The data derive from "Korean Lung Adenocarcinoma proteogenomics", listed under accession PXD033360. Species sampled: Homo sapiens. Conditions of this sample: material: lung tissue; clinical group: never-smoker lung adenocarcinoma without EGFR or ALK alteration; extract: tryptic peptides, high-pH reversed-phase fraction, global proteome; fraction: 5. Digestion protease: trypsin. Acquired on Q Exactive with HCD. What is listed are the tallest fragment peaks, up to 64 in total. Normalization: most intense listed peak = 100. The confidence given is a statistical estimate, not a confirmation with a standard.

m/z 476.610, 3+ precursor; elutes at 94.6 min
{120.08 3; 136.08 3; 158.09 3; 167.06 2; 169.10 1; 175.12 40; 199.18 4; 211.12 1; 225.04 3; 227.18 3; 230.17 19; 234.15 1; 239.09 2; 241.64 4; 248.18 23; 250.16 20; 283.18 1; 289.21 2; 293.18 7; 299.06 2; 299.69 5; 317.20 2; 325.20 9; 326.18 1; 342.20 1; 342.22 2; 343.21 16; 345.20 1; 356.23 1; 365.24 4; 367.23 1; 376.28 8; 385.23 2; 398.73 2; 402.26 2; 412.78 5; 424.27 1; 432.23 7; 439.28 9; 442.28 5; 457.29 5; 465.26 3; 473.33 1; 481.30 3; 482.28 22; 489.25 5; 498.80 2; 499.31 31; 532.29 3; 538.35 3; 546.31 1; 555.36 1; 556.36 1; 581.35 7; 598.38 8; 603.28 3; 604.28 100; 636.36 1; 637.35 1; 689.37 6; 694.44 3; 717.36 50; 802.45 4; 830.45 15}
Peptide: (+229.16)-SDGDLIVPARR
Confidence: 99%
Modifications: a TMT 6/10/11-plex tag on the N-terminus
Theoretical neutral mass: 1426.8095 Da
Intensity explained: 76%
Species: Homo sapiens
Residues the ladder does not order: A9-R10
Marked peaks:
- y1-NH3, 158.09
- int. PA, 169.10
- y1, 175.12
- int. LI-CO, 199.18
- int. LI, 227.18
- cleaved tag, 230.17
- y4-NH3²⁺, 241.64
- y4²⁺, 250.16
- a1, 289.21
- y5²⁺, 299.69
- b1, 317.20
- int. PAR, 325.20
- int. DLI, 342.20
- y6²⁺, 356.23
- y3-NH3, 385.23
- y3, 402.26
- y7²⁺, 412.78
- int. VPAR, 424.27
- b2, 432.23
- y4-H2O, 481.30
- y4-NH3, 482.28
- b3, 489.25
- y9²⁺, 498.80
- y4, 499.31
- y5-NH3, 581.35
- y5, 598.38
- b4, 604.28
- a5, 689.37
- y6-NH3, 694.44
- b5, 717.36
- a6, 802.45
- b6, 830.45